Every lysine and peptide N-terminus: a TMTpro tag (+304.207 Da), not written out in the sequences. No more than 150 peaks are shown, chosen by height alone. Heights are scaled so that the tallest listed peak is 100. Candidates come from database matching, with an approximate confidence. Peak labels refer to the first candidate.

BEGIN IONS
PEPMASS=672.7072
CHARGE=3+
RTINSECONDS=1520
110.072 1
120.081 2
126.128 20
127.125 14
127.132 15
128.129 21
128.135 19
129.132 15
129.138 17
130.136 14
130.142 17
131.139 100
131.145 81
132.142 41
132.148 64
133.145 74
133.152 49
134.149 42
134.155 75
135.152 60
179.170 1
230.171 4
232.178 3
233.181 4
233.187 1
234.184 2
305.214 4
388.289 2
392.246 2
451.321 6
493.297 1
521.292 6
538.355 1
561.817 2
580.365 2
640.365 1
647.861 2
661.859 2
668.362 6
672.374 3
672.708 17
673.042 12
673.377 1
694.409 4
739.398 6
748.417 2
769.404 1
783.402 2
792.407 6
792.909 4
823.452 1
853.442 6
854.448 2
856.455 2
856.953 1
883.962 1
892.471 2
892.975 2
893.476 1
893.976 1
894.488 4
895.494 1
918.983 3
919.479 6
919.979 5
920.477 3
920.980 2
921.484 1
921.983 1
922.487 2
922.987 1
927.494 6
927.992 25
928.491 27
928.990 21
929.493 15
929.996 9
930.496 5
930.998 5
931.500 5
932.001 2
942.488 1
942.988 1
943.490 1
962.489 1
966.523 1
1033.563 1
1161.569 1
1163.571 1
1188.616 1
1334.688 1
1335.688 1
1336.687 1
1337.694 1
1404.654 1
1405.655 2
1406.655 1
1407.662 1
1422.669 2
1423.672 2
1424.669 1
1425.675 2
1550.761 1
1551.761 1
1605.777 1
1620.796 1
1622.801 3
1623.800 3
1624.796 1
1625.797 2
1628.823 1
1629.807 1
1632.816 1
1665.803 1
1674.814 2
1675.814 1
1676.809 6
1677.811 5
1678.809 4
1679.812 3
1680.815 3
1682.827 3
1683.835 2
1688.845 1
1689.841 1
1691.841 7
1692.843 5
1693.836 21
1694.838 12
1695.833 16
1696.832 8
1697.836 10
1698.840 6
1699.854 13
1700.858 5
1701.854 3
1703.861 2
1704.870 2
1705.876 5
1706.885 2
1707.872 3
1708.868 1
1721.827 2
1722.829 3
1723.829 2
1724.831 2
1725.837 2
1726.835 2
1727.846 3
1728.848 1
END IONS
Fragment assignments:
- 451.321: y(1)
- 580.365: y(2)
- 694.409: y(3)
- 823.452: y(4)
- 894.488: y(5)
- 748.417: y(10)++
- 392.246: b(1)
- 521.292: b(2)
- 668.362: b(3)
- 739.398: b(4)
- 853.442: b(5)
- 966.523: b(6)
- 561.817: b(7)++
- 661.859: b(9)++
- 783.402: b(11)++
- 1033.563: y(6)-NH3
- 493.297: a(2)
- 640.365: a(3)
- 672.708: prec+++
- 120.081: F immonium
- 305.214: intact tag
- 126.128: tag reporter
- 127.125: tag reporter
- 127.132: tag reporter
- 128.129: tag reporter
- 128.135: tag reporter
- 129.132: tag reporter
- 129.138: tag reporter
- 130.136: tag reporter
- 130.142: tag reporter
- 131.139: tag reporter
- 131.145: tag reporter
- 132.142: tag reporter
- 132.148: tag reporter
- 133.145: tag reporter
- 133.152: tag reporter
- 134.149: tag reporter
- 134.155: tag reporter
- 135.152: tag reporter
- 673.042: prec+++ 13C
- 673.377: prec+++ 13C2
- 854.448: b(5) 13C
- 895.494: y(5) 13C
ID: SEFANLRAENEK (99%)
Elemental formula: C75[13C]14H144N20[15N]4O28 | Calculated mass: 2015.0933 Da | Explained intensity: 67% | Cleavages seen: 11 of 11 | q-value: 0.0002 | From protein: Coiled-coil domain-containing protein 90B, mitochondrial (Ccdc90b, Q8C3X2) | Location: 132-143 | Taxon: Mus musculus | Neutral mass: 2015.100 Da

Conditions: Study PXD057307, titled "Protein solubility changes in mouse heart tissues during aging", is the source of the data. Species: Mus musculus. Tissue fractions run on short SDS gels, in-gel trypsin digestion, 18-plex TMT labeling, pooled, basic pH reverse phase fractionation, nano C18 90 min gradient, Q Exactive HF data-dependent acquisition with HCD. Sample details: material: heart tissue; fraction: 31. Proteolysis was carried out with trypsin. The spectra come from Q Exactive HF, and fragmentation was by HCD.